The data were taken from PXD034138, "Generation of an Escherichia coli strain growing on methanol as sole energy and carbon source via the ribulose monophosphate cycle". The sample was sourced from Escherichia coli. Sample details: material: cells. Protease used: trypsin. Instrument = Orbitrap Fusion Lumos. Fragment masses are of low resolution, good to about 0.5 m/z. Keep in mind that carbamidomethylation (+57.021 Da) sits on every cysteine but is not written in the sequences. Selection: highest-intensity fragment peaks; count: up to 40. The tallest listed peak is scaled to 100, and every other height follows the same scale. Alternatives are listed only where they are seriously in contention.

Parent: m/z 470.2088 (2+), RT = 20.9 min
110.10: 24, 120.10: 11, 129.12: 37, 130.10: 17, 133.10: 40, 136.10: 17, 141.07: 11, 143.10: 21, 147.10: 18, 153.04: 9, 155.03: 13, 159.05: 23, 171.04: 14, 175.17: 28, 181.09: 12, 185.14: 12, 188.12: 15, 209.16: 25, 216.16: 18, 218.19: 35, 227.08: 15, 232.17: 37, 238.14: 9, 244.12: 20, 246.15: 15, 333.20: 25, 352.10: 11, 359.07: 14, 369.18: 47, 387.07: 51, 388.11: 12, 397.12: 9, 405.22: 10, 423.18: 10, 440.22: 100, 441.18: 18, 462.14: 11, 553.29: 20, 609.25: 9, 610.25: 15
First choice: [-17.0265]-QDCIAHGR
Probability: 99%
Monoisotopic mass: 938.4028 Da; Matched intensity: 44%; Bonds covered: 6 of 7; Protein: Homoserine kinase (thrB, Q8XA82); Protein positions: 198-205; Species: Escherichia coli
Fragment ions:
110.10: 24 imm H, 120.10: 11 none, 129.12: 37 none, 130.10: 17 none, 133.10: 40 none, 136.10: 17 none, 141.07: 11 none, 143.10: 21 none, 147.10: 18 none, 153.04: 9 none, 155.03: 13 none, 159.05: 23 none, 171.04: 14 none, 175.17: 28 y1, 181.09: 12 none, 185.14: 12 none, 188.12: 15 none, 209.16: 25 none, 216.16: 18 none, 218.19: 35 none, 227.08: 15 b2, 232.17: 37 y2, 238.14: 9 none, 244.12: 20 none, 246.15: 15 none, 333.20: 25 none, 352.10: 11 none, 359.07: 14 a3, 369.18: 47 y3, 387.07: 51 b3, 388.11: 12 b3 M+1, 397.12: 9 none, 405.22: 10 none, 423.18: 10 y4-NH3, 440.22: 100 y4, 441.18: 18 y4 M+1, 462.14: 11 none, 553.29: 20 y5, 609.25: 9 none, 610.25: 15 none